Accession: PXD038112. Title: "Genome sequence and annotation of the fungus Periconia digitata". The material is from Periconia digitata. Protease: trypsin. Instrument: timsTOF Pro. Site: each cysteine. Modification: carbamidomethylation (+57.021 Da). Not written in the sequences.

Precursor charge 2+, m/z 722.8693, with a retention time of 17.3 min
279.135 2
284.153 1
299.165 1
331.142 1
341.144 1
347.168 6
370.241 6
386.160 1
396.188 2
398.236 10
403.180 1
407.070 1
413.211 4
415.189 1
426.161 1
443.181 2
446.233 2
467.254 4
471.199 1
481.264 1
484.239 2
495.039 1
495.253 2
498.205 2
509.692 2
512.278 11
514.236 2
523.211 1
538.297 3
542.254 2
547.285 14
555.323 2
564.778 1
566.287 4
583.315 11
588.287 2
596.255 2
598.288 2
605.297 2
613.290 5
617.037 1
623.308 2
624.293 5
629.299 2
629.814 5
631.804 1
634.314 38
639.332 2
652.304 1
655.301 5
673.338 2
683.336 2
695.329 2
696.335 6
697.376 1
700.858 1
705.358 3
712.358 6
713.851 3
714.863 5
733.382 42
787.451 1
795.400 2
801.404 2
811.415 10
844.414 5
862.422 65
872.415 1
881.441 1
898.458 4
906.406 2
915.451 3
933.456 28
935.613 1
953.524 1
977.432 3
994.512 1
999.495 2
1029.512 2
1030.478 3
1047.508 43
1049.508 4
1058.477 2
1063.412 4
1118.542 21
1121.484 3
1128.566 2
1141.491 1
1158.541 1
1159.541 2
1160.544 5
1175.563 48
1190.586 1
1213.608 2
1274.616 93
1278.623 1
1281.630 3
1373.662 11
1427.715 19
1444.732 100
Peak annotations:
347.168 y3
446.233 y4
547.285 y5
634.314 y6
733.382 y7
862.422 y8
933.456 y9
1047.508 y10
1118.542 y11
1175.563 y12
588.287 y12++
1274.616 y13
398.236 b5
512.278 b6
583.315 b7
712.358 b8
811.415 b9
898.458 b10
999.495 b11
1213.608 b13
844.414 y8-H2O
915.451 y9-H2O
1029.512 y10-H2O
1030.478 y10-NH3
1158.541 y12-NH3
629.299 y13-NH3++
495.253 b6-NH3
566.287 b7-NH3
695.329 b8-NH3
881.441 b10-NH3
370.241 a5
555.323 a7
713.851 parent-H2O++
1444.732 parent
403.180 internal-STVD
1159.541 y12-NH3 isotope
Best hit: AVVGANAEVSTVDGR (firm)
Formula: C59H101N19O23
Mass error: -5.3 ppm
Bond coverage: 12 of 14
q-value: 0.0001
From protein: Septin-type G domain-containing protein (PDIGIT_LOCUS218, A0A9W4TZ78)
Cleavage: one end was not made by the enzyme
Stretches of unproven order: A1-V2, G14-R15